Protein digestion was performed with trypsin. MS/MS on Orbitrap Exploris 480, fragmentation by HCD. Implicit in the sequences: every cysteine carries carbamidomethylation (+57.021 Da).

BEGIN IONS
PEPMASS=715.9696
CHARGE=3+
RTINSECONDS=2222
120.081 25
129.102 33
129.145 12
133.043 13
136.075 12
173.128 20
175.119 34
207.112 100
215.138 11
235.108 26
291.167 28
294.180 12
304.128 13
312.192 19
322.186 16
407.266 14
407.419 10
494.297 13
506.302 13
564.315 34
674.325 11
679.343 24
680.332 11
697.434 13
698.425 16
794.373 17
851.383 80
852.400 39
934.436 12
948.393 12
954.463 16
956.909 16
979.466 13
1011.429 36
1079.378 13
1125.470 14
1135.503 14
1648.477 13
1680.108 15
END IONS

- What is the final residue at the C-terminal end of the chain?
  R (arginine).

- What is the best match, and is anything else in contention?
  #1 SFSLHSQM(+15.99)SNCGDDELFR	almost certain, 99%

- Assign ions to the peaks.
  175.119 → y1 +R
322.186 → y2 +F
564.315 → y4 +EL
679.343 → y5 +D
794.373 → y6 +D
851.383 → y7 +G
1011.429 → y8 +C
1125.470 → y9 +N
235.108 → b2 +SF
1135.503 → b10
304.128 → b3-18
207.112 → a2
120.081 → imm(F)
133.043 → imm(C(cam))

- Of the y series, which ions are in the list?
  y1, y2, y4, y5, y6, y7, y8 and y9.

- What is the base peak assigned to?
  It is a2 at m/z 207.112: the first 2 residues (SF), charge 1+, minus CO.

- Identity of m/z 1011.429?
  m/z 1011.429 is labelled y8, which refers to the last 8 residues (CGDDELFR), charge 1+.